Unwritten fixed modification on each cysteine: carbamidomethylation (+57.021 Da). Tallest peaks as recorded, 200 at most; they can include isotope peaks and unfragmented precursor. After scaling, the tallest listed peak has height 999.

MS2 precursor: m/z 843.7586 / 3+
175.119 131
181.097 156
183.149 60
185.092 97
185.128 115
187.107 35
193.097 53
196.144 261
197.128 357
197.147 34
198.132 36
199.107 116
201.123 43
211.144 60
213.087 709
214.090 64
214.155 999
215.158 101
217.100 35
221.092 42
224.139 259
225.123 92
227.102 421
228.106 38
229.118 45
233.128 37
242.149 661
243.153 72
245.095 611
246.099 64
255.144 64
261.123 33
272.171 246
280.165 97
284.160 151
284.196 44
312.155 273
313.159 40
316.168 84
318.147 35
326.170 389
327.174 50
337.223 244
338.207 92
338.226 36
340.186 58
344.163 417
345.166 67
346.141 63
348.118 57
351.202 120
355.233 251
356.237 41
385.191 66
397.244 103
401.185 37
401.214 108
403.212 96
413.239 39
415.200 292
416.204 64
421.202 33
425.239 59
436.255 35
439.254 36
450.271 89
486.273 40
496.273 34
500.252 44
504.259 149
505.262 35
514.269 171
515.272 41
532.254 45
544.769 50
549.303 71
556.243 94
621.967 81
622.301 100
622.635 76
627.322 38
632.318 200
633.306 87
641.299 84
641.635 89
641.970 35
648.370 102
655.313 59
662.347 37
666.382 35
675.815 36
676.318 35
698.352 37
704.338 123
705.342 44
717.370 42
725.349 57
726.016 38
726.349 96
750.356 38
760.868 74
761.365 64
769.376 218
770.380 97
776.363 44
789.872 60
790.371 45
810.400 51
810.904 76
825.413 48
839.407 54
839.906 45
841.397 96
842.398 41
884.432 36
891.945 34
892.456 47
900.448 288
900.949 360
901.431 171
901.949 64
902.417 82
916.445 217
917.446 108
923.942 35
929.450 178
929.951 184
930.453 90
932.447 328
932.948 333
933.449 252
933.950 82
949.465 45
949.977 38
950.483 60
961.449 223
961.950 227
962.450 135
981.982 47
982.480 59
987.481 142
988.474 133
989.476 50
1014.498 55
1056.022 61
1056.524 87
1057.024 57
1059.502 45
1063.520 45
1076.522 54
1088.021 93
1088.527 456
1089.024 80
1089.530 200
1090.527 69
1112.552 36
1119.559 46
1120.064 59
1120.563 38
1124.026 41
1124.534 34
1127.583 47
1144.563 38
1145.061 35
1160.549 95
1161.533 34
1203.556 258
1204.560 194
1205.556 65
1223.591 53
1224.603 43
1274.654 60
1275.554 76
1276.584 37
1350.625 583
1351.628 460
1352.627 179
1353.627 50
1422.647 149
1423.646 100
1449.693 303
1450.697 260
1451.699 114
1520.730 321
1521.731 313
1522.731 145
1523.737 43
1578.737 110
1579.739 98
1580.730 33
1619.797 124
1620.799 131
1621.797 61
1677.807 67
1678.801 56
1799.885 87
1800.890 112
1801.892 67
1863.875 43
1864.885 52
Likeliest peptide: QILPDVPM(ox)VAVFDTAFHQTMPR
Est. probability: 0.99
Next best: none
Theoretical neutral mass: 2528.2556 Da; Error: -0.6 ppm; Intensity explained: 69%; Order taken from the database: Q1-I2, P4-D5, P7-M8
Ion assignments: 214.155 is a2, 213.087 is int(PD), 242.149 is b2, 245.095 is int(PM(ox)), 1350.625 is y11, 1351.628 is y11 isotope, 1088.527 is y9, 344.163 is int(VPM(ox)), 326.170 is int(LPD), 900.949 is y16-CH4SO(2+) isotope, 197.128 is int(VP), 932.948 is y16(2+) isotope, 932.447 is y16(2+), 1520.730 is y13, 1521.731 is y13 isotope, 1449.693 is y12, 415.200 is int(PM(ox)VA), 900.448 is y16-CH4SO(2+), 312.155 is int(PDV), 1450.697 is y12 isotope, 224.139 is b2-H2O, 1203.556 is y10, 933.449 is y16(2+) 2nd isotope, 355.233 is b3, 272.171 is y2, 337.223 is b3-H2O, 769.376 is y6, 916.445 is y7, 632.318 is y5, 1089.530 is y9 isotope, 1204.560 is y10 isotope, 1352.627 is y11 2nd isotope, 514.269 is int(PM(ox)VAV), 504.259 is y4, 1522.731 is y13 2nd isotope, 987.481 is y8, 175.119 is y1, 1620.799 is y14 isotope, 1619.797 is y14, 1451.699 is y12 2nd isotope, 1800.890 is y16-CH4SO isotope, 917.446 is y7 isotope, 648.370 is b6-H2O, 215.158 is a2 isotope, 770.380 is y6 isotope, 185.092 is int(PD-CO), 403.212 is y3, 556.243 is int(PDVPM(ox)), 1088.021 is y19(2+), 225.123 is b2-NH3, 338.207 is b3-NH3, 1056.524 is y19-CH4SO(2+) isotope, 1799.885 is y16-CH4SO, 933.950 is y16(2+) 3rd isotope, 810.904 is y14(2+) isotope, 760.868 is y13(2+), 243.153 is b2 isotope, 549.303 is b5-H2O, 1090.527 is y9 2nd isotope, 345.166 is int(VPM(ox)) isotope, 1801.892 is y16-CH4SO 2nd isotope, 385.191 is y6(2+), 1205.556 is y10 2nd isotope, 416.204 is int(PM(ox)VA) isotope, 246.099 is int(PM(ox)) isotope, 255.144 is y2-NH3, 761.365 is y13(2+) isotope, 214.090 is int(PD) isotope, 1056.022 is y19-CH4SO(2+), 1621.797 is y14 2nd isotope, 211.144 is int(LP), 950.483 is y17-CH4SO(2+) isotope, 183.149 is int(LP-CO), 982.480 is y17(2+) isotope, 425.239 is int(LPDV), 655.313 is int(PDVPM(ox)V), 725.349 is y12(2+), 1057.024 is y19-CH4SO(2+) 2nd isotope, 1864.885 is y16 isotope, 810.400 is y14(2+), 1353.627 is y11 3rd isotope, 544.769 is y9(2+), 327.174 is int(LPD) isotope, 981.982 is y17(2+), 892.456 is b8-H2O, 1523.737 is y13 3rd isotope, 1863.875 is y16, 356.237 is b3 isotope, 515.272 is int(PM(ox)VAV) isotope, 313.159 is int(PDV) isotope, 949.977 is y17-CH4SO(2+), 1144.563 is y20(2+), 675.815 is y11(2+), 338.226 is b3-H2O isotope, 198.132 is int(VP) isotope, 439.254 is int(ILPD), 318.147 is int(M(ox)VA), 1145.061 is y20(2+) isotope, 505.262 is y4 isotope, 666.382 is b6, 676.318 is y11(2+) isotope, 217.100 is int(PM(ox)-CO)

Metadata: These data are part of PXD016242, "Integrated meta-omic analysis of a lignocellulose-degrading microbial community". The sample: organism: SEM1b microbial consortium (Ruminiclostridium thermocellum, Coprothermobacter proteolyticus, Methanothermobacter thermautotrophicus and others); material: cells from culture; medium: spruce cellulose medium; time: 13 h. The protein sample was treated with trypsin for digestion. How were the spectra acquired? On Q Exactive, using HCD.